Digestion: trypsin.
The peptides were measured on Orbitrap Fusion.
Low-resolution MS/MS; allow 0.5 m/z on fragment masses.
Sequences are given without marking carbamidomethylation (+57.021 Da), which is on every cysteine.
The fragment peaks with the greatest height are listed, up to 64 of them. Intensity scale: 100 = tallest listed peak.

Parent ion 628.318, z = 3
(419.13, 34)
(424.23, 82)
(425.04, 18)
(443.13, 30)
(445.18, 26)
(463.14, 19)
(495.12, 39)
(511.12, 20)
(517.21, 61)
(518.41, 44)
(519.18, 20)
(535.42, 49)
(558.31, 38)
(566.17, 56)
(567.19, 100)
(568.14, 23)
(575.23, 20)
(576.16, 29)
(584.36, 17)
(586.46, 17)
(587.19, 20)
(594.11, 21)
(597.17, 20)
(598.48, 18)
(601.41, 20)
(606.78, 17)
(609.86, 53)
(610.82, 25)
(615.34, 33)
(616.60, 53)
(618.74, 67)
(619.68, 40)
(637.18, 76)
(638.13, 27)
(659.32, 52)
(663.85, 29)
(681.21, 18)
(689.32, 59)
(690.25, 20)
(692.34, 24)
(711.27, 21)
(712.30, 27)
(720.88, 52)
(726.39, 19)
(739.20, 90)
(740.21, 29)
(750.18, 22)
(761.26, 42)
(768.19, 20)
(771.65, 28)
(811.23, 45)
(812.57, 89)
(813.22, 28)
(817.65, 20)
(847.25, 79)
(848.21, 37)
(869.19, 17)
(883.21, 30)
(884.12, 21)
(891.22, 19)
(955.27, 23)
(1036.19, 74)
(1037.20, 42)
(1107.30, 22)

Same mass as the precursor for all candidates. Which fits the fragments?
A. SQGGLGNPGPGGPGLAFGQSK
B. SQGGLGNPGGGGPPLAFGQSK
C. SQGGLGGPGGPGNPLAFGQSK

Answer: C, SQGGLGGPGGPGNPLAFGQSK. Ion matches (b and y): 11 for A, 14 for B and 16 for C.

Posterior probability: 0.99
Labelled peaks: {"419.13": "y4", "424.23": "b11-H2O(2+) or y8(2+)", "443.13": "b5", "558.31": "y11(2+)", "566.17": "y5", "567.19": "b14(2+)", "587.19": "y12(2+)", "615.34": "y13(2+)", "637.18": "y6", "638.13": "y6 isotope", "659.32": "b16(2+)", "663.85": "y14(2+)", "692.34": "y15(2+)", "711.27": "b9", "720.88": "y16(2+)", "750.18": "b10-H2O or y7", "761.26": "b18(2+)", "768.19": "b10"}